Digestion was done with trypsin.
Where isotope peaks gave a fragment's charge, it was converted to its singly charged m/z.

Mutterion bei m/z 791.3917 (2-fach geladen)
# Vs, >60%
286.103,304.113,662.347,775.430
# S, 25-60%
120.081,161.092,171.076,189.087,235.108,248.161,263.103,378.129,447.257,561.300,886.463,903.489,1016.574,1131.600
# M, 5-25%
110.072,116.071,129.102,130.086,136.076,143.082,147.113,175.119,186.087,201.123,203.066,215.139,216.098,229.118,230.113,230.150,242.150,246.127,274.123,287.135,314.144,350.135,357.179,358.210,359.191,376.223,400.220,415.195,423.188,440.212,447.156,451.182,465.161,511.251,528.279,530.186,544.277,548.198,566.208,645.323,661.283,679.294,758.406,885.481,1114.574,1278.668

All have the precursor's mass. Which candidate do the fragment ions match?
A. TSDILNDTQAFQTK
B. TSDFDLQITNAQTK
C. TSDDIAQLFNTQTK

B; TSDFDLQITNAQTK.

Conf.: confident
Peak annotations: y6 662.347; b3 304.113; y7 775.430; b3-H2O 286.103; imm F 120.081; DFD internal 378.129; DF-CO internal 235.108; y8 903.489; DF internal 263.103; a2 161.092; y8-NH3 886.463; b2 189.087; y5 561.300; y4 447.257; y9 1016.574; b2-H2O 171.076; y2 248.161; y10 1131.600; b5 566.208; y3-NH3 359.191; LQ internal 242.150; SDFD internal 465.161; y1-H2O 129.102; b5-H2O 548.198; y3 376.223; y1 147.113; y3-H2O 358.210; a4 423.188; TNA internal 287.135; TN internal 216.098; DLQ internal 357.179; DL internal 229.118; SD internal 203.066; TNAQ internal 415.195; IT internal 215.139; DL-CO internal 201.123; y1-NH3 130.086; y5-NH3 544.277; y10-NH3 1114.574; ITNA internal 400.220; y6-NH3 645.323; y8-H2O 885.481; y11 1278.668; b6 679.294; y7-NH3 758.406; b6-H2O 661.283; SDF internal 350.135; QT internal 230.113; b4 451.182; NAQ internal 314.144; NA internal 186.087; y2-H2O 230.150